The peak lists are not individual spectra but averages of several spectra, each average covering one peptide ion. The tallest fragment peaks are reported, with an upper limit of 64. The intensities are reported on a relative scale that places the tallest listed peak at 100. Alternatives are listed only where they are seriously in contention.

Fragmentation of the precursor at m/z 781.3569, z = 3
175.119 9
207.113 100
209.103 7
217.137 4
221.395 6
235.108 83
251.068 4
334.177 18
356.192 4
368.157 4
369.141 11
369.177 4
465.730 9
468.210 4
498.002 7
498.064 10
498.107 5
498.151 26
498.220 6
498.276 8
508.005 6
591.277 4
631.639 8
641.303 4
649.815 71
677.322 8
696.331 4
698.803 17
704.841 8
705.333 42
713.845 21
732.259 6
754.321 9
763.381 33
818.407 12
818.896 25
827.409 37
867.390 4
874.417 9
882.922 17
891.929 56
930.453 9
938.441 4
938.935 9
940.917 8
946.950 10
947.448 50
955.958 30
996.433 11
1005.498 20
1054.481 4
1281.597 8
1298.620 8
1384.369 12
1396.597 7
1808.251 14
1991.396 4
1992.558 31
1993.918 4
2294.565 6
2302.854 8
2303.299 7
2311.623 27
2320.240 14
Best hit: SFVQEQVQPGVDNTWRES[+79.9663]R
Reliability: more likely than not, 65%
Other contenders: SFVQEQVQPGVDNT[+79.9663]WRESR (less likely, 35%)
From protein: Protein TraG (traG, P33790)
Position in protein: 796-814
Organism: Escherichia coli
Peaks accounted for (best match):
175.119,y1
1396.597,y11
698.803,y11 2+
940.917,y15 2+
1054.481,y17 2+
235.108,b2
334.177,b3
591.277,b5
818.407,b7
930.453,y7-H3PO4
465.730,y7-H3PO4 2+
1298.620,y11-H3PO4
649.815,y11-H3PO4 2+
713.845,y12-H3PO4 2+
754.321,y12-NH3 2+
763.381,y13-H3PO4 2+
827.409,y14-H3PO4 2+
867.390,y14-H2O 2+
891.929,y15-H3PO4 2+
955.958,y16-H3PO4 2+
996.433,y16-NH3 2+
1005.498,y17-H3PO4 2+
207.113,a2
356.192,internal-QVQ
369.177,internal-PGVD

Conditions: organism=Escherichia coli. How were the ions fragmented? By HCD.